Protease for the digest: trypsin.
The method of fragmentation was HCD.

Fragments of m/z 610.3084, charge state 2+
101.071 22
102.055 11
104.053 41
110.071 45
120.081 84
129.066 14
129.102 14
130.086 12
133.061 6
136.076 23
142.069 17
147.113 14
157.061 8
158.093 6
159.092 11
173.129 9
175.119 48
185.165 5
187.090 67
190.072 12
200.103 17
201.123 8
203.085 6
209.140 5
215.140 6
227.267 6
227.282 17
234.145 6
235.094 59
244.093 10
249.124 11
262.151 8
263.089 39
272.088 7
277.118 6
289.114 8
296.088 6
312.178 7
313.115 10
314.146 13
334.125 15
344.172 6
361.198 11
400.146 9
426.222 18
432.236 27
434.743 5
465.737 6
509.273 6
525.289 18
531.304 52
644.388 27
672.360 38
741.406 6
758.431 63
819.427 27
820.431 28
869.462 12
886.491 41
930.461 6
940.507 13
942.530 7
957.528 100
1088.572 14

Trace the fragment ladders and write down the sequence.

The precursor m/z of 610.3084 at charge 2+ translates to a neutral mass of 1218.602 Da.

The y series goes from the C-terminus, and its starting value is water plus a proton (19.018):
y1 175.119: +156.101 = R
y2 361.198: +186.079 = W
y3 432.236: +71.038 = A
y4 531.304: +99.068 = V
y5 644.388: +113.084 = L/I
y6 758.431: +114.043 = N
y7 886.491: +128.060 = Q
y8 957.528: +71.037 = A
y9 1088.572: +131.044 = M
MH+ exceeds the last y ion by 131.04, corresponding to M

b series, read from the N-terminus, starting from a proton (1.007):
b2 263.089: +262.082 = a gap (could be D + F, or D + M(+15.99), or M + M, in either order)
b3 334.125: +71.036 = A

The sequence assigned to this spectrum is MMAQNIVAWR, and its computed mass is 1218.600 Da. The steps do not tell L from I, so the letters chosen there are not shown by the ladders.

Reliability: firm, 99%
Peaks accounted for:
101.071: imm Q
104.053: imm M
158.093: y(1)-NH3+
159.092: imm W
175.119: y(1)+
200.103: internal-AQ
203.085: internal-MA
235.094: a(2)+
263.089: b(2)+
314.146: internal-AQN
334.125: b(3)+
344.172: y(2)-NH3+
361.198: y(2)+
432.236: y(3)+
531.304: y(4)+
644.388: y(5)+
741.406: y(6)-NH3+
758.431: y(6)+
869.462: y(7)-NH3+
886.491: y(7)+
940.507: y(8)-NH3+
957.528: y(8)+
1088.572: y(9)+